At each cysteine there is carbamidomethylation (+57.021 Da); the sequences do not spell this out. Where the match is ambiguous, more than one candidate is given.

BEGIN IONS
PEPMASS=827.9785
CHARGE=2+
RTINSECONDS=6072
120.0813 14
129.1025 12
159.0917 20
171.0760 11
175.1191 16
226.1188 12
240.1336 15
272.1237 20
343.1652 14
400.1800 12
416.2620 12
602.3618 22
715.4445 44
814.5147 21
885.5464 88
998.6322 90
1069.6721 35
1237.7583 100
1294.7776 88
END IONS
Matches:
1) TSTAGPAAIAVLSVALGR - secure
Modifications: none
Elemental formula: C72H127N21O23
Theoretical neutral mass: 1653.9414 Da
Error: +0.7 ppm
Bond coverage: 10 of 17
Explained peaks: 171.0760 = b(2)-H2O; 175.1191 = y(1); 226.1188 = AGP internal; 240.1336 = PAA internal; 272.1237 = b(3)-H2O; 343.1652 = b(4)-H2O; 400.1800 = b(5)-H2O; 416.2620 = y(4); 602.3618 = y(6); 715.4445 = y(7); 814.5147 = y(8); 885.5464 = y(9); 998.6322 = y(10); 1069.6721 = y(11); 1237.7583 = y(13); 1294.7776 = y(14)

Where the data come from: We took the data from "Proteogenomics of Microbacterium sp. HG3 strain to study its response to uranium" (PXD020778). Sample from Microbacterium sp. Sample conditions: strain: HG3. Protease: trypsin. The mass spectrometer was Q Exactive HF.